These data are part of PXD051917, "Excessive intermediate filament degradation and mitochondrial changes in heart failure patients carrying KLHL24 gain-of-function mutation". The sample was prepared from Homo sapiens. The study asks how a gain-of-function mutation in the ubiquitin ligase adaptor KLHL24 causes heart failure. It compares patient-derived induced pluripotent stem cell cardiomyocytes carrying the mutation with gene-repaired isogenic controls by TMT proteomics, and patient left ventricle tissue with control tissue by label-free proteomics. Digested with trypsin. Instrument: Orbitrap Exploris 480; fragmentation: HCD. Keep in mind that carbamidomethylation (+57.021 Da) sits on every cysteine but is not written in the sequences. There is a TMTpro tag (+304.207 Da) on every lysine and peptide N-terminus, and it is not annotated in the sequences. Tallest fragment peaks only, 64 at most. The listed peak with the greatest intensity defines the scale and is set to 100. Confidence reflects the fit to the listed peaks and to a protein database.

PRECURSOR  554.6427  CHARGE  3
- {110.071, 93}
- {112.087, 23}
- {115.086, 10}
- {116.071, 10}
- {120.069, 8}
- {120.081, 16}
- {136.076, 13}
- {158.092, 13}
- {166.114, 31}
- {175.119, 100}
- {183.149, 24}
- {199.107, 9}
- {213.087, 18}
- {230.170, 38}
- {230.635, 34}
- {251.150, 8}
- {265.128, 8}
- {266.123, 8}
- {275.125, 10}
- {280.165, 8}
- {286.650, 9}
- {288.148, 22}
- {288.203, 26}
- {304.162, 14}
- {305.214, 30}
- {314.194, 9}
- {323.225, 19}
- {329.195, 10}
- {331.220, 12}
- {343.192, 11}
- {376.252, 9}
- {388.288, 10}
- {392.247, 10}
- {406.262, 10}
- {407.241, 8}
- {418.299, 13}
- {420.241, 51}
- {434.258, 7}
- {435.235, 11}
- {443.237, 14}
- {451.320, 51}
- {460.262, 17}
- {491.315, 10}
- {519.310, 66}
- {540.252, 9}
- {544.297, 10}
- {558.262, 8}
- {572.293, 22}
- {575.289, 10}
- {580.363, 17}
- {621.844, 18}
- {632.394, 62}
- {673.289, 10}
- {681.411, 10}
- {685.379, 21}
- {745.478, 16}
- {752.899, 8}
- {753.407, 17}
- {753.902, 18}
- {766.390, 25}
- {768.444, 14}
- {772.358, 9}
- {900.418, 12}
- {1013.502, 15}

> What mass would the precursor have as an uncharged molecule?
1660.906 Da = 3 × (m/z − 1.00728).

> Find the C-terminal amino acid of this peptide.
Arginine, symbol R.

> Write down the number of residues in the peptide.
The peptide is 11 residues long.

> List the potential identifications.
  DVLLQVDDERR (confidence 99%)

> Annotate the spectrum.
175.12: y1 | 519.31: b2 | 632.39: b3 | 420.24: b1 | 230.64: y3^2 | 166.11: y2^2 | 305.21: intact tag | 112.09: R-NH3 immonium | 288.15: y4^2 | 621.84: y10^2 | 460.26: y3 | 745.48: b4 | 1013.50: y8-NH3 | 443.24: y3-NH3 | 158.09: y1-NH3 | 331.22: y2 | 900.42: y7-NH3 | 673.29: y5-NH3 | 575.29: y4 | 491.32: a2 | 392.25: a1 | 772.36: y6-NH3 | 314.19: y2-NH3 | 558.26: y4-NH3

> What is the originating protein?
Myosin-9 (MYH9, P35579), residues 1846 to 1856.

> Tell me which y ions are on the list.
y1, y2, y3, y4 and y10.

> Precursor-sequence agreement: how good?
From the calculated m/z, 554.6429, an error of -0.4 ppm follows.